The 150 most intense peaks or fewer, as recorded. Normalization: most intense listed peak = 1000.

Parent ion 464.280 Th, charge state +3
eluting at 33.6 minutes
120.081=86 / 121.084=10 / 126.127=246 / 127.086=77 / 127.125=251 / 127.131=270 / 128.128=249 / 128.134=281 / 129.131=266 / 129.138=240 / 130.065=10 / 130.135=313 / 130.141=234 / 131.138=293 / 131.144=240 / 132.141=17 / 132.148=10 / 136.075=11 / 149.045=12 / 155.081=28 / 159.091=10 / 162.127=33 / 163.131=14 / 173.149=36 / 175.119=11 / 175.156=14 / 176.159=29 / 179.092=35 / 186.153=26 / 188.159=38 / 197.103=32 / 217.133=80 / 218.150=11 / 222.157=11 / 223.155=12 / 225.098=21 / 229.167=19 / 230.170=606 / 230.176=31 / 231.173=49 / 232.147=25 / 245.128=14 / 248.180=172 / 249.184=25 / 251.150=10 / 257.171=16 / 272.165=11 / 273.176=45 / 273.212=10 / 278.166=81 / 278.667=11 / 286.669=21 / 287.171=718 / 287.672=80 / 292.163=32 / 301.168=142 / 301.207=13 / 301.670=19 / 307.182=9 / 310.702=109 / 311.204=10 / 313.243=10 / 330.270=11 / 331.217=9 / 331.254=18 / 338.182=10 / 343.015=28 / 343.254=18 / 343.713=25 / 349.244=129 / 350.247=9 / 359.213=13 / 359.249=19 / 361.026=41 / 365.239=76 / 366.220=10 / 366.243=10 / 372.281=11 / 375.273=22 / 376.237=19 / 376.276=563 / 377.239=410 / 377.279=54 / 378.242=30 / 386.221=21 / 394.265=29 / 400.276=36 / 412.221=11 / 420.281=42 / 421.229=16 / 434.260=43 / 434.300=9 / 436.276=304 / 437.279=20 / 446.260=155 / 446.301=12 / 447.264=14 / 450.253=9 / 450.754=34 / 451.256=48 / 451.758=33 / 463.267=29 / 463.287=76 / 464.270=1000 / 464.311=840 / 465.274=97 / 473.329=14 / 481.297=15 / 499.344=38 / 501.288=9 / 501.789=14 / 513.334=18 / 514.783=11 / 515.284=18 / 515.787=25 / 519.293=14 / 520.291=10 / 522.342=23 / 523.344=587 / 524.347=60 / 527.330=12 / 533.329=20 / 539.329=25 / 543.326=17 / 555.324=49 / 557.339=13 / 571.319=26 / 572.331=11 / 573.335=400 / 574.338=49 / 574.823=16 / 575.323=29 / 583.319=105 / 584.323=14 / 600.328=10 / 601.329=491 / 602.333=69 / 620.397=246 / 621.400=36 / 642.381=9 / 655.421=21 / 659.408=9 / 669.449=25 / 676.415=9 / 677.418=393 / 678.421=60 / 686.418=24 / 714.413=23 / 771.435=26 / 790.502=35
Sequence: [TMT6plex]-FSHLGPFK[TMT6plex], confident, 98%
Elemental formula: C62[13C]8H105N13[15N]2O14; Intensity explained: 64%; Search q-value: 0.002; From protein: Cadherin 18 (Cdh18, F1M702); Measured neutral mass: 1389.818 Da; Order taken from the database: S2-H3
Peak assignments: 230.170 (whole tag); 523.344 (y2); 376.276 (y1); 601.329 (b3); 377.239 (b1); 573.335 (a3); 677.418 (y4); 130.135 (reporter ion); 436.276 (a2); 131.138 (reporter ion); 128.134 (reporter ion); 127.131 (reporter ion); 129.131 (reporter ion); 127.125 (reporter ion); 128.128 (reporter ion); 126.127 (reporter ion); 620.397 (y3); 129.138 (reporter ion); 131.144 (reporter ion); 130.141 (reporter ion); 446.260 (b2-H2O); 301.168 (b3^2); 349.244 (a1); 310.702 (y3^2); 583.319 (b3-H2O); 120.081 (F immonium); 217.133 (internal-PF-CO); 127.086 (internal-GP-CO); 602.333 (b3 M+1); 524.347 (y2 M+1); 678.421 (y4 M+1); 377.279 (y1 M+1); 574.338 (a3 M+1); 231.173 (whole tag M+1); 621.400 (y3 M+1); 790.502 (y5); 292.163 (b3-H2O^2); 197.103 (internal-SH-CO); 378.242 (b1 M+1); 155.081 (internal-GP); 771.435 (b5); 686.418 (a4); 714.413 (b4); 386.221 (b5^2); 225.098 (internal-SH); 437.279 (a2 M+1); 301.670 (b3^2 M+1); 359.249 (y1-NH3); 132.141 (reporter ion M+1); 447.264 (b2-H2O M+1); 584.323 (b3-H2O M+1); 245.128 (internal-PF); 223.155 (internal-HL-CO); 251.150 (internal-HL); 132.148 (reporter ion M+1); 338.182 (internal-SHL); 311.204 (y3^2 M+1); 121.084 (F immonium M+1); 659.408 (y4-H2O); 350.247 (a1 M+1)

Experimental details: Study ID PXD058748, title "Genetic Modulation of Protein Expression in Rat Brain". Taxon: Rattus norvegicus. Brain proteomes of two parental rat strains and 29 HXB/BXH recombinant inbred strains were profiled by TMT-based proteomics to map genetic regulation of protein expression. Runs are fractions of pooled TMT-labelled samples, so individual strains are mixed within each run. Experimental condition: material: whole brain. Cleaved with trypsin. The instrument was Orbitrap Fusion, and the fragmentation method was HCD.